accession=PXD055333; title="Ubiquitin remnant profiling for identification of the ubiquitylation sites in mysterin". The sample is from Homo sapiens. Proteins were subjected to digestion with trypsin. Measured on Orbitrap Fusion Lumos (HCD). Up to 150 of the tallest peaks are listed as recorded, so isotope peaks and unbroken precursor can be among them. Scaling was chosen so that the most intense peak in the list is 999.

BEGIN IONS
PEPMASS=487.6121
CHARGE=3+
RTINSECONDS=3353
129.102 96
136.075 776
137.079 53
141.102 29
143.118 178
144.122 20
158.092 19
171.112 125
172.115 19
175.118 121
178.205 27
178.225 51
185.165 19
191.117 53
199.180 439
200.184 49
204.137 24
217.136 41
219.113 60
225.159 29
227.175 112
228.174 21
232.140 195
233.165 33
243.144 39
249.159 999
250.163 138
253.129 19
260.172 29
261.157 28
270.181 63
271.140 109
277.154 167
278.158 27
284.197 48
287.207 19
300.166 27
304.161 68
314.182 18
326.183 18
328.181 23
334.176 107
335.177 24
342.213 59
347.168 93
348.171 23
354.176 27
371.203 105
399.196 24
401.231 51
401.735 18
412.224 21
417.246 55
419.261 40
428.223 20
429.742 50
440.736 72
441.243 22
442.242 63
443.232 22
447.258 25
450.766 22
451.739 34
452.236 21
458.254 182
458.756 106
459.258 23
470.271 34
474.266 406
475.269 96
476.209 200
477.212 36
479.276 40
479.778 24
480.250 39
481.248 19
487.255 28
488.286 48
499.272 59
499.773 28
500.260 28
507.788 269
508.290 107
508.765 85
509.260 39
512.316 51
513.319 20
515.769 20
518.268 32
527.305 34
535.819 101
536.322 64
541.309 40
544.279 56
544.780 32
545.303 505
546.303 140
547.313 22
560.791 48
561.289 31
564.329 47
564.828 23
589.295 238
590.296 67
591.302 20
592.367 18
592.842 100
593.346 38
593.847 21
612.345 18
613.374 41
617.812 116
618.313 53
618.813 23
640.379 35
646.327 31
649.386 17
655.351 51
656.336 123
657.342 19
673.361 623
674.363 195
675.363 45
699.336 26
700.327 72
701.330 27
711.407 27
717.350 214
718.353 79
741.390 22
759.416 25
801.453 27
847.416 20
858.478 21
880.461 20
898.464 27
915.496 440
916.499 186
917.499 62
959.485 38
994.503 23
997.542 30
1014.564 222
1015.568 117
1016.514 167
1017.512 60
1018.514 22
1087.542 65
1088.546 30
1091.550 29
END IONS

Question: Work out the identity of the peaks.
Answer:
Imm-Y	136.075
Imm-Y M+1	137.079
IG-CO internal	143.118
IG-CO internal M+1	144.122
y1-NH3	158.092
IG internal	171.112
IG internal M+1	172.115
y1	175.118
a2	249.159
a2 M+1	250.163
GIV internal	270.181
b2	277.154
b2 M+1	278.158
IGI internal	284.197
y2	304.161
y6-H2O(2+)	328.181
b3	334.176
b3 M+1	335.177
VK(+114.04) internal	342.213
K(+114.04)Q internal	371.203
y3	417.246
a4	419.261
K(+114.04)QA internal	442.242
b4	447.258
y7(2+)	458.254
y7(2+) M+1	458.756
y7(2+) M+2	459.258
VK(+114.04)Q internal	470.271
y4	474.266
y4 M+1	475.269
y8-NH3(2+)	499.272
y8-NH3(2+) M+1	499.773
y8(2+)	507.788
y8(2+) M+1	508.290
GIVK(+114.04) internal	512.316
GIVK(+114.04) internal M+1	513.319
VK(+114.04)QA internal	541.309
y5	545.303
y5 M+1	546.303
y9(2+)	564.329
y9(2+) M+1	564.828
y10(2+)	592.842
y10(2+) M+1	593.346
y10(2+) M+2	593.847
y11-H2O(2+)	640.379
y11(2+)	649.386
y6-H2O	655.351
y6-NH3	656.336
y6-NH3 M+1	657.342
y6	673.361
y6 M+1	674.363
y6 M+2	675.363
y7-NH3	898.464
y7	915.496
y7 M+1	916.499
y7 M+2	917.499
y8-NH3	997.542
y8	1014.564
y8 M+1	1015.568

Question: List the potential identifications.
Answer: YIGIVK(+114.04)QAGLER, probability 0.99

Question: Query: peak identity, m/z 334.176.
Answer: mz=334.176; ion=b3; description=the first 3 residues (YIG), charge 1+

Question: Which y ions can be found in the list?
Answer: y1, y2, y3, y4, y5, y6, y7, y8, y9, y10 and y11.

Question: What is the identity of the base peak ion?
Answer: m/z 249.159 is due to a2, that is, the first 2 residues (YI), charge 1+, minus CO.

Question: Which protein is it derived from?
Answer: Heterogeneous nuclear ribonucleoprotein F (HNRNPF, P52597), residues 219 to 230.